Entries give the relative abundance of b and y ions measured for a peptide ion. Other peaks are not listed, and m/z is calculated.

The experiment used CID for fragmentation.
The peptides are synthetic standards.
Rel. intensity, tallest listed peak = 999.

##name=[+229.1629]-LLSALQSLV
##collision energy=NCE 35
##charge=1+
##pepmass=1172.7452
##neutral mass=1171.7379
343.254/46 "b(1)"
456.338/154 "b(2)"
543.370/200 "b(3)"
614.407/400 "b(4)"
727.492/584 "b(5)"
830.498/15 "y(8)"
855.550/999 "b(6)"
942.582/860 "b(7)"
1055.666/953 "b(8)"
$$$$

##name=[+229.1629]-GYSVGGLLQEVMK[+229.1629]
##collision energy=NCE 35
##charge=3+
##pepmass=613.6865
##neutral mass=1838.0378
376.276/600 "y(1)"
432.247/218 "y(5)(2+)"
450.255/55 "b(2)"
488.789/254 "y(6)(2+)"
507.316/999 "y(2)"
537.287/55 "b(3)"
573.841/36 "y(8)(2+)"
602.352/164 "y(9)(2+)"
606.385/291 "y(3)"
636.355/73 "b(4)"
693.377/36 "b(5)"
735.427/145 "y(4)"
750.398/91 "b(6)"
863.486/363 "y(5)"
976.570/200 "y(6)"
1104.625/36 "b(9)"
1233.668/18 "b(10)"
$$$$

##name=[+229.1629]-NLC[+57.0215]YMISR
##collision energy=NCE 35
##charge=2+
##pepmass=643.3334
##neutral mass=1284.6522
262.151/60 "y(2)"
344.213/460 "b(1)"
375.235/70 "y(3)"
415.188/30 "y(6)(2+)"
457.297/230 "b(2)"
506.276/150 "y(4)"
617.328/519 "b(3)"
669.339/200 "y(5)"
780.391/739 "b(4)"
829.370/470 "y(6)"
911.432/999 "b(5)"
942.454/509 "y(7)"
1024.516/559 "b(6)"
1111.548/360 "b(7)"
$$$$

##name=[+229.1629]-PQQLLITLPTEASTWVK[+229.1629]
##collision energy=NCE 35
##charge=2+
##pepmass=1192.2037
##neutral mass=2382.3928
376.276/110 "y(1)"
455.282/60 "b(2)"
475.344/80 "y(2)"
583.340/230 "b(3)"
661.423/100 "y(3)"
696.424/360 "b(4)"
762.471/70 "y(4)"
809.508/609 "b(5)"
844.495/10 "y(13)(2+)"
849.503/90 "y(5)"
920.540/150 "y(6)"
922.592/629 "b(6)"
965.067/10 "y(15)(2+)"
1023.640/400 "b(7)"
1049.583/40 "y(7)"
1136.724/230 "b(8)"
1150.631/60 "y(8)"
1247.683/999 "y(9)"
1334.824/10 "b(10)"
1360.767/240 "y(10)"
1461.815/490 "y(11)"
1463.867/70 "b(11)"
1534.904/30 "b(12)"
1574.899/240 "y(12)"
1621.936/20 "b(13)"
1687.983/120 "y(13)"
1722.984/10 "b(14)"
1801.067/50 "y(14)"
1909.063/20 "b(15)"
1929.126/20 "y(15)"
$$$$

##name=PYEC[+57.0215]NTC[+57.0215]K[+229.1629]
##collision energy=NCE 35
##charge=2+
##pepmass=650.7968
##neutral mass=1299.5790
261.123/240 "b(2)"
376.276/559 "y(1)"
390.166/270 "b(3)"
456.217/80 "y(5)(2+)"
520.739/70 "y(6)(2+)"
536.306/999 "y(2)"
550.197/200 "b(4)"
602.270/360 "y(7)(2+)"
637.354/539 "y(3)"
664.240/90 "b(5)"
751.397/529 "y(4)"
765.287/80 "b(6)"
911.428/779 "y(5)"
925.318/50 "b(7)"
1040.470/609 "y(6)"
1203.534/50 "y(7)"
$$$$